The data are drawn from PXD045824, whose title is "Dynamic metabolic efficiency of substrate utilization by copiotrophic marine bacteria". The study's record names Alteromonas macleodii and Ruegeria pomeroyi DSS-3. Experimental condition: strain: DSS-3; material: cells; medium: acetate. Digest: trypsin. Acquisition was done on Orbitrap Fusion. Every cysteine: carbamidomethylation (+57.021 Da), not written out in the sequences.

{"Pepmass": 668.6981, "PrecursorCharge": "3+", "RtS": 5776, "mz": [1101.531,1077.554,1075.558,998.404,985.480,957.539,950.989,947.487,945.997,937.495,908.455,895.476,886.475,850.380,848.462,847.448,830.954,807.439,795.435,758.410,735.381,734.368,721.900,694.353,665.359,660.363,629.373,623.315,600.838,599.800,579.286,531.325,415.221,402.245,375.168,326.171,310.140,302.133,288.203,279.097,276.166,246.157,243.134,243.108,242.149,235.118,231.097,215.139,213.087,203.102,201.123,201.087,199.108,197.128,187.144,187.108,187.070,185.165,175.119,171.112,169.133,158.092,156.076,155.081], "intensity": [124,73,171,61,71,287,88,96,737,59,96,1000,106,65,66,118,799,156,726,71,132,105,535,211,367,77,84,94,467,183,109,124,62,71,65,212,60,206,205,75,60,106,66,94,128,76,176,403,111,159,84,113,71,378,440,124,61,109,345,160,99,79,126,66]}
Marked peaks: 175.12 [y1] | 246.16 [y2] | 531.33 [y5] | 660.36 [y6] | 957.54 [y9] | 600.84 [y11^2] | 665.36 [y12^2] | 721.90 [y13^2] | 795.44 [y14^2] | 830.95 [y15^2] | 895.48 [y16^2] | 946.00 [y17^2] | 215.14 [b2] | 415.22 [b4] | 158.09 [y1-17] | 886.48 [y16-18^2] | 197.13 [b2-18] | 326.17 [b3-18] | 187.14 [a2] | 171.11 [PT-28 internal] | 199.11 [PT internal] | 201.09 [EA internal] | 201.12 [TV internal] | 203.10 [TE-28 internal] | 213.09 [TE-18 internal] | 231.10 [TE internal] | 243.13 [LE internal] | 302.13 [TEA internal]
Best candidate: ITEAFLESRPTVEALTAR
Confidence in the match: 0.99
Formula: C88H146N24O29
Theoretical neutral mass: 2003.0688 Da
Share of listed intensity explained: 70%
Cleavages seen: 12 of 17
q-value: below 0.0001
Organism: Ruegeria pomeroyi
Observed mass: 2003.072 Da
Likely interfering peptide: MKDILSELETR/2 at m/z 667.85, with 276.17 [y2] | 375.17 [b3] | 734.37 [y6] | 847.45 [y7] | 1075.56 [y9]